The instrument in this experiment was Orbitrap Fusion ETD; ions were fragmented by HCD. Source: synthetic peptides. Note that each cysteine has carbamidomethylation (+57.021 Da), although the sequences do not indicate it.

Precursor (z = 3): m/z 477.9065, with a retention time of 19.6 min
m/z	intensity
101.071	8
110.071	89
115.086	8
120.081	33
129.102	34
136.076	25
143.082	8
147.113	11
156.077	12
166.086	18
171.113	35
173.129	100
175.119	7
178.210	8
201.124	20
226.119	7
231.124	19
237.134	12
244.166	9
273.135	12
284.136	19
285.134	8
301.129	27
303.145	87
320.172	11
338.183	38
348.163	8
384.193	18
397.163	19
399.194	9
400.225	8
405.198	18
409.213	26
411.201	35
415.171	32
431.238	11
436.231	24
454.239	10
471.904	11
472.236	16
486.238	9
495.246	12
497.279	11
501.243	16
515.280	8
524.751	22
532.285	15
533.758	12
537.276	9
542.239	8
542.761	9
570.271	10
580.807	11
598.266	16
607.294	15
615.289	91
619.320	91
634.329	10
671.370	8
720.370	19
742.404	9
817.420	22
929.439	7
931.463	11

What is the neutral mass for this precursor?
1430.698 Da, which is the difference m/z − 1.00728 multiplied by 3.

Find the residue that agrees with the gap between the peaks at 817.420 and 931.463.
Observed difference: 114.043. Matching residue: asparagine (N). Residue mass: 114.043.

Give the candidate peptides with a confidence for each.
TVHYNPTSTKHF - 0.99

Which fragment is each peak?
166.086  y1
303.145  y2
431.238  y3
532.285  y4
619.320  y5
720.370  y6
817.420  y7
409.213  y7²⁺
931.463  y8
411.201  y10³⁺
201.124  b2
338.183  b3
501.243  b4
615.289  b5
285.134  y2-H2O
607.294  y10-H2O²⁺
320.172  b3-H2O
598.266  b5-NH3
348.163  b6-NH3²⁺
173.129  a2
471.904  precursor-H2O³⁺
237.134  int VH
273.135  int HY-CO
301.129  int HY
415.171  int HYN
454.239  int STKH
515.280  int PTSTK
110.071  imm(H)
120.081  imm(F)
136.076  imm(Y)
472.236  precursor-H2O³⁺ M+1